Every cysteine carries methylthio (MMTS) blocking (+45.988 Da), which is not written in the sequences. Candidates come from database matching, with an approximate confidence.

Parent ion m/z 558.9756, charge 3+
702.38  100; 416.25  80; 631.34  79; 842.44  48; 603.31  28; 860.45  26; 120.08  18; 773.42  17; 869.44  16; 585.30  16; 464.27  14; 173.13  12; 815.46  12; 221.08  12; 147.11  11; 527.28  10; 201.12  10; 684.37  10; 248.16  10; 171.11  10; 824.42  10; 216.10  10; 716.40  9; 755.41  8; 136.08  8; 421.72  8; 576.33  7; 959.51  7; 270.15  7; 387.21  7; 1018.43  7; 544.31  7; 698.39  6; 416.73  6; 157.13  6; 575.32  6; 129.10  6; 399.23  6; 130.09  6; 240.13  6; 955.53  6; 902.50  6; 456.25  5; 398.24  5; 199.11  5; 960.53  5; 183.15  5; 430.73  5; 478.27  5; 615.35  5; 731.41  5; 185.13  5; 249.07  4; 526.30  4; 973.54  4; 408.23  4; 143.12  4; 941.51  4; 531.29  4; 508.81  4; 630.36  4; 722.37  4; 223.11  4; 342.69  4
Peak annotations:
147.11,y1 +K
248.16,y2 +T
416.25,y4 +PA
544.31,y5 +Q
631.34,y6 +S
702.38,y7 +A
815.46,y8 +L
408.23,y8^2
902.50,y9 +S
959.51,y10 +G
199.11,b2 +TP
456.25,b5 +IGS
603.31,b6 +F
716.40,b7 +L
773.42,b8 +G
860.45,b9 +S
973.54,b10 +L
129.10,y1-18
130.09,y1-17
398.24,y4-18
526.30,y5-18
527.28,y5-17
684.37,y7-18
342.69,y7-18^2
941.51,y10-18
585.30,b6-18
698.39,b7-18
755.41,b8-18
842.44,b9-18
955.53,b10-18
171.11,a2
575.32,a6
157.13,int(LA-28)
173.13,int(SL-28)
185.13,int(LA)
201.12,int(SL)
216.10,int(SQ)
270.15,int(PAT)
615.35,int(PIGSFL)
120.08,immonium F
Best match: TPIGSFLGSLASQPATK, confident
Modified residues: none
Formula: C75H123N19O24
Calculated monoisotopic mass: 1673.8988 Da
Mass error: +3.7 ppm
Intensity explained: 80%
Bonds covered: 12 of 16
Protein match: Acetyl-CoA acetyltransferase, mitochondrial (Acat1, P17764)
Residues: 47-63
Taxon: Rattus norvegicus
Neutral mass: 1673.905 Da

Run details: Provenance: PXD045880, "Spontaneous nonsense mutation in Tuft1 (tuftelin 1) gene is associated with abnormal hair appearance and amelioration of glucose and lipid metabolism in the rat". In terms of species, the sample is from Rattus norvegicus. Sample details: strain: BXH6 recombinant inbred; material: liver; genotype: Tuft1 nonsense mutant. The digestion used trypsin. Fragmentation was carried out by HCD, with Orbitrap Exploris 480 as the instrument.